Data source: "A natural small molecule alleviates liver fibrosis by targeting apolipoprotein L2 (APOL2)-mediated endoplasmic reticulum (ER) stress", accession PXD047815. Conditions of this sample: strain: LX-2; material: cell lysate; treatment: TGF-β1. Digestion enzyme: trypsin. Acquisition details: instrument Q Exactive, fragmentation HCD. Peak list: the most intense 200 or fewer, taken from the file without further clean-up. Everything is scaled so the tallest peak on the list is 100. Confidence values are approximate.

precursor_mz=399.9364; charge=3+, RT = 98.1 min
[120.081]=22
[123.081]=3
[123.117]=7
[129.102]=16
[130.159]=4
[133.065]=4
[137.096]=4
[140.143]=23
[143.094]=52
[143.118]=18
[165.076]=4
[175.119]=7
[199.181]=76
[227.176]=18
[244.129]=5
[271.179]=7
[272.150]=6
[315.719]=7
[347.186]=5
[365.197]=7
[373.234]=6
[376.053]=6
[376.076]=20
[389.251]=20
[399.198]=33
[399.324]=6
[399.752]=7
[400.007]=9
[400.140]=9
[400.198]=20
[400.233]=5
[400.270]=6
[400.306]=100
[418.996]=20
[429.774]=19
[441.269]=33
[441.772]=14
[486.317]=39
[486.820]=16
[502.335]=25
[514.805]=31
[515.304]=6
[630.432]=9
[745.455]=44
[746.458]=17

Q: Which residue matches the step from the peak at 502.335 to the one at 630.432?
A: Taking the difference yields 128.097, in agreement with lysine (K), residue mass 128.095.

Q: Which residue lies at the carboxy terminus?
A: It is arginine (R).

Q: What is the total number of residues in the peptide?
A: 10 residues in total.

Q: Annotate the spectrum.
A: 199.18 = a2+, 745.46 = y6+, 486.32 = y8++, 502.34 = y4+, 389.25 = y3+, 429.77 = y7++, 227.18 = b2+, 746.46 = y6+ isotope, 486.82 = y8++ isotope, 630.43 = y5+, 315.72 = y5++, 175.12 = y1+, 373.23 = y6++, 244.13 = int DK

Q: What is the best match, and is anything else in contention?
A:
* LILLDKLLTR - 99%

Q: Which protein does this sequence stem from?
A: Chromodomain-helicase-DNA-binding protein 2 (CHD2, O14647), residues 793 to 802.

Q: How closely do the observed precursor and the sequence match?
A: Expected m/z 399.9358; deviation +1.4 ppm.

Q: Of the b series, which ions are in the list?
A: b2.